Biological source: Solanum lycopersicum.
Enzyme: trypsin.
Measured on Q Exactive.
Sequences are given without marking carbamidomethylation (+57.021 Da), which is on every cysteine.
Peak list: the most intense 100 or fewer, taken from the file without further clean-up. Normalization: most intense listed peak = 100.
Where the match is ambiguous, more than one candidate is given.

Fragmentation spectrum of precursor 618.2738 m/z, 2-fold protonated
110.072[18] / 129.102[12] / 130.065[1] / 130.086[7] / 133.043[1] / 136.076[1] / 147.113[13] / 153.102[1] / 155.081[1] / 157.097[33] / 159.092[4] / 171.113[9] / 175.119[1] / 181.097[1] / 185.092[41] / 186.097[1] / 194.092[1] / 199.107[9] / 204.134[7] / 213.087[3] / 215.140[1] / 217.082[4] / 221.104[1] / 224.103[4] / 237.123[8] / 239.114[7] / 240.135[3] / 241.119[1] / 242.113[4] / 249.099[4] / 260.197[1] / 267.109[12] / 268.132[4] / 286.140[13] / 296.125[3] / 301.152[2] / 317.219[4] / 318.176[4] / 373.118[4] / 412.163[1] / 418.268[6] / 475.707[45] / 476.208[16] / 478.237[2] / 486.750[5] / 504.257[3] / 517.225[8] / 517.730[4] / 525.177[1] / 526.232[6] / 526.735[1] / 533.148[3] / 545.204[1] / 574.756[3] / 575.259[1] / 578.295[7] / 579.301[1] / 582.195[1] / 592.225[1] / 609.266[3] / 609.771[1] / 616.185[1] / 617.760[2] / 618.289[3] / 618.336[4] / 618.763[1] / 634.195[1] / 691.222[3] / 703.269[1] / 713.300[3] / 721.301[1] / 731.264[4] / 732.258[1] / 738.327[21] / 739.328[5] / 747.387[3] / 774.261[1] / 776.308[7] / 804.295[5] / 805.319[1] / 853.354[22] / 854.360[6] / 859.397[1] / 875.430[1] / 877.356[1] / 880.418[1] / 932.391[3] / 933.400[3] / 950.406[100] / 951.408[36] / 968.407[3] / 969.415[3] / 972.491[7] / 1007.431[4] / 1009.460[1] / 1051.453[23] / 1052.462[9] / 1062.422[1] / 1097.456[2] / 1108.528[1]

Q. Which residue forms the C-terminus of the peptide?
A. K, that is, lysine.

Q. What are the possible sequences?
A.
1. SPTPDCCTGLK [0.99]

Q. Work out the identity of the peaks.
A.
129.102 y(1)-H2O
130.086 y(1)-NH3
133.043 Imm-C(cam)
147.113 y(1)
157.097 a(2)
171.113 int GL
181.097 int PT-H2O
185.092 b(2)
186.097 b(2) iso1
199.107 int PT
213.087 int PD
260.197 y(2)
268.132 b(3)-H2O
286.140 b(3)
317.219 y(3)
373.118 int PDC
418.268 y(4)
475.707 y(8)(2+)
476.208 y(8)(2+) iso1
517.225 y(9)-H2O(2+)
517.730 y(9)-H2O(2+) iso1
526.232 y(9)(2+)
526.735 y(9)(2+) iso1
533.148 int PDCC
574.756 y(10)(2+)
575.259 y(10)(2+) iso1
578.295 y(5)
579.301 y(5) iso1
609.266 precursor-H2O(2+)
609.771 precursor-H2O(2+) iso1
634.195 int PDCCT
691.222 int PDCCTG
721.301 y(6)-NH3
738.327 y(6)
739.328 y(6) iso1
853.354 y(7)
854.360 y(7) iso1
932.391 y(8)-H2O
933.400 y(8)-H2O iso1
950.406 y(8)
951.408 y(8) iso1
1051.453 y(9)
1052.462 y(9) iso1

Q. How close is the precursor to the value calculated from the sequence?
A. Referenced to the computed m/z of 618.2734, the error is +0.7 ppm.

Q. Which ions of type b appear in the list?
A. b2 and b3.

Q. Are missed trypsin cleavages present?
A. None present.

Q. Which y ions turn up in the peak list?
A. y1, y2, y3, y4, y5, y6, y7, y8, y9 and y10.